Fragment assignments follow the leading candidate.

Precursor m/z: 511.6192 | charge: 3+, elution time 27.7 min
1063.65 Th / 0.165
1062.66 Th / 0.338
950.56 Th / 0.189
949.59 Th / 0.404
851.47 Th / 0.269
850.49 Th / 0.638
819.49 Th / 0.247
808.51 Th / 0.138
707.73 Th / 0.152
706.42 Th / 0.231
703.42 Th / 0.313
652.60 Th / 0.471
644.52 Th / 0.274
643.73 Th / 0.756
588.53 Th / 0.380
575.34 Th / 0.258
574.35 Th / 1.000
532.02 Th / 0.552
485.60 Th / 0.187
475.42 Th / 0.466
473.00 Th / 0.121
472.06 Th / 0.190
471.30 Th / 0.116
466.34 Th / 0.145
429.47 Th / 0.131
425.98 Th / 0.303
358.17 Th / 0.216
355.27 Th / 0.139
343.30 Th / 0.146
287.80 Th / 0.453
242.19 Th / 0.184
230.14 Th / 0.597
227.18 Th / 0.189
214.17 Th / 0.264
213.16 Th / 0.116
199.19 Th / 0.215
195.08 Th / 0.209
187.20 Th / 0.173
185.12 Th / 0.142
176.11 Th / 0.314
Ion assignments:
m/z 574.35: y5+
m/z 287.80: y5++
m/z 703.42: y6+ +E
m/z 850.49: y7+ +F
m/z 425.98: y7++
m/z 949.59: y8+ +V
m/z 475.42: y8++
m/z 1062.66: y9+ +I
m/z 532.02: y9++
m/z 355.27: y9+++
m/z 588.53: y10++ +I
m/z 652.60: y11++ +Q
m/z 230.14: b2+ +TQ
m/z 358.17: b3+ +Q
m/z 471.30: b4+ +I
m/z 343.30: y6-H2O++
m/z 466.34: y8-H2O++
m/z 213.16: b2-NH3+
m/z 575.34: y5+ 13C
m/z 851.47: y7+ 13C
m/z 950.56: y8+ 13C
m/z 1063.65: y9+ 13C
Sequence: TQQIIVFEPSKSR
Conf.: 99%
PTMs: none; Theoretical neutral mass: 1531.8358 Da; Error: -0.0 ppm; Share of listed intensity explained: 65%; Observed mass: 1531.836 Da; Residues whose order the peaks leave open: T1-Q2, P9-R13

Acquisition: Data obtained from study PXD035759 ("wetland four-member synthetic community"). The sample: organism: Ruminiclostridium cellulolyticum + Desulfovibrio vulgaris + Methanospirillum hungatei + Methanosaeta concilii; strain: H10 + Hildenborough + JF-1 + GP6; material: cells (quad-culture cell pellet); medium: modified VM medium with 10 g/L cellulose. Digestion of the proteins employed trypsin. The peptide ions were fragmented by HCD; the mass spectrometer was LTQ Orbitrap Elite. Expect fragment mass errors of up to 0.5 m/z.